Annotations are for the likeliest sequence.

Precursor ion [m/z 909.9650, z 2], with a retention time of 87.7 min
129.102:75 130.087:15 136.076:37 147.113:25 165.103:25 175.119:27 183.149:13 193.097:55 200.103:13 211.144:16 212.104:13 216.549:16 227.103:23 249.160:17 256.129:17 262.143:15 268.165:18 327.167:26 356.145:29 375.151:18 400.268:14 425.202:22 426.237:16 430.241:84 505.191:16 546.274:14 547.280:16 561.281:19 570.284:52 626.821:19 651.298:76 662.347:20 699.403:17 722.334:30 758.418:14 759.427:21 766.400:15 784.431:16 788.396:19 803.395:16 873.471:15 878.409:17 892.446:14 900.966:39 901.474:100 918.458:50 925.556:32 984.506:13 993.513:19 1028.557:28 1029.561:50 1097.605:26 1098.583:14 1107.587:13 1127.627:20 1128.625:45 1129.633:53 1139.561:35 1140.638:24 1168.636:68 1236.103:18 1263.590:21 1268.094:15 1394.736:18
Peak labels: 901.474 -> b7, 651.298 -> y5, 129.102 -> y1-H2O, 1168.636 -> b10, 918.458 -> y8, 900.966 -> p-H2O^2, 136.076 -> imm. Y, 722.334 -> y6, 1097.605 -> b9, 147.113 -> y1, 1140.638 -> a10, 425.202 -> y3, 788.396 -> b6, 1394.736 -> b12, 268.165 -> internal PVA, 505.191 -> internal PEYD, 803.395 -> y7-H2O, 262.143 -> y2, 130.087 -> y1-NH3, 546.274 -> b4
Peptide: [+42.0106]-FAREEIIPVAPEYDK - 0.50; anything else - 0.50

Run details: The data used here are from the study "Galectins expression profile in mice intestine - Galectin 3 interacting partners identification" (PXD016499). Material from Mus musculus was analysed. Sample conditions: strain: C57BL/6; material: jejunum enterocytes. Proteins were proteolysed with trypsin. Fragmentation: HCD.